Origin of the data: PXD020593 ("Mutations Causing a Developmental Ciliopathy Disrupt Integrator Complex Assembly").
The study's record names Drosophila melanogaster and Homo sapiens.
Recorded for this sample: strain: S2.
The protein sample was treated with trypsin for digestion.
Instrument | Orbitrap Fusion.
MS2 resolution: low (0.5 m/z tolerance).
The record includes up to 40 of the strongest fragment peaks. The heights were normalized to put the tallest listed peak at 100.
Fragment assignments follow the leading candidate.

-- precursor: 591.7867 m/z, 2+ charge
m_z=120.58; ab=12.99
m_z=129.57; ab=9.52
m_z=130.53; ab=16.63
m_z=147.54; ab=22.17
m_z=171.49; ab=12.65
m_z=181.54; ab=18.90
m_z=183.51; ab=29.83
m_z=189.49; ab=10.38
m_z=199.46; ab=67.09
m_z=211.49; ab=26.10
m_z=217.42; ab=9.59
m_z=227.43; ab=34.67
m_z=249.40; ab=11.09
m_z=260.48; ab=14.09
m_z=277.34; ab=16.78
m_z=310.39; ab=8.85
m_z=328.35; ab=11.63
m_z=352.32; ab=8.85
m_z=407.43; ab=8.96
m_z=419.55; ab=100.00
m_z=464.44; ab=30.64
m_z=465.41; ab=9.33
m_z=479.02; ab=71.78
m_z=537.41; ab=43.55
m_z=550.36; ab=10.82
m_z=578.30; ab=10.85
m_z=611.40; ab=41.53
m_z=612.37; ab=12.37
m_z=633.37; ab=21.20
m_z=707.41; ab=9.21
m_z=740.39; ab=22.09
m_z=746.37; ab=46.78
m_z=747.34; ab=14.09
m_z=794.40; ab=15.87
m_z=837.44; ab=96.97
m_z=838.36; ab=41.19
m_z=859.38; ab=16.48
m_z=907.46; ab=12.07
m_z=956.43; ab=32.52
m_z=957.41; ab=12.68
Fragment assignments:
260.48,y2
328.35,b3-H2O
407.43,y3
419.55,y7²⁺
464.44,y4
465.41,y4+i
611.40,y5
612.37,y5+i
740.39,y6
837.44,y7
838.36,y7+i
Peptide call: ESEPEFGFLK 99%
Molecular formula: C55H79N11O18
Monoisotopic mass: 1181.5605 Da
Measured neutral mass: 1181.559 Da
Order not shown by the fragments: E1-E3, L9-K10